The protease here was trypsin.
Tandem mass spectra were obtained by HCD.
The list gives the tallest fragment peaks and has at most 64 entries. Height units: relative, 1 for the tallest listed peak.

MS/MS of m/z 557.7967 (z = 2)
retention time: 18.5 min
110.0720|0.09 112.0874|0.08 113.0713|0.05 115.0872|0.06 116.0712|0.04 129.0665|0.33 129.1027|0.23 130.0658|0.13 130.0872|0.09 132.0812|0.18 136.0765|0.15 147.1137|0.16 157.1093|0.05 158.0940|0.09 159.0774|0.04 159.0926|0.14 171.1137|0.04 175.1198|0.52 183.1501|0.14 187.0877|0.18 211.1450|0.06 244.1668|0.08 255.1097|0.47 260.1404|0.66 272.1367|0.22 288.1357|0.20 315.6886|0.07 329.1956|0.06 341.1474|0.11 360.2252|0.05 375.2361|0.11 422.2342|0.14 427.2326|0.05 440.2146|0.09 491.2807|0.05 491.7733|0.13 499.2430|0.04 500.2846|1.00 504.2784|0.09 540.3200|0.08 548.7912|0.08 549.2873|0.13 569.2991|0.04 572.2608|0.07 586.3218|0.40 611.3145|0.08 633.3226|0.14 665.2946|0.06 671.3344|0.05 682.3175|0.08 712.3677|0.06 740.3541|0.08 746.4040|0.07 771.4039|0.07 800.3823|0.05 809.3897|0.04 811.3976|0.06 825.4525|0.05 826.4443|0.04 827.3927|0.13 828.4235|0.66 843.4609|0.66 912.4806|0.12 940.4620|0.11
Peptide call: DRPIEESLR
Certainty: near certain, 99%
Chemical formula: C46H79N15O17
Cleavages seen: 8 of 8
Precursor neutral mass: 1113.579 Da
Peak annotations: y1+ = 175.1198, y3+ = 375.2361, y4+ = 504.2784, y5+ = 633.3226, y6+ = 746.4040, y7+ = 843.4609, y7++ = 422.2342, y8++ = 500.2846, b2+ = 272.1367, b5+ = 611.3145, b6+ = 740.3541, b7+ = 827.3927, y1-H2O+ = 157.1093, y1-NH3+ = 158.0940, y7-H2O+ = 825.4525, y8-H2O++ = 491.2807, y8-NH3++ = 491.7733, b2-NH3+ = 255.1097, b7-H2O+ = 809.3897, a6+ = 712.3677, precursor-H2O++ = 548.7912, precursor-NH3++ = 549.2873, int(PI-CO) = 183.1501, int(PI) = 211.1450, imm. R-NH3 = 112.0874
Apparently also in the isolation window: TWGGQPENVK, charge 2, m/z 558.28; its peaks: y1+ = 147.1137, b2+ = 288.1357, y3+ = 360.2252, y5+ = 586.3218, y7+ = 771.4039, y8+ = 828.4235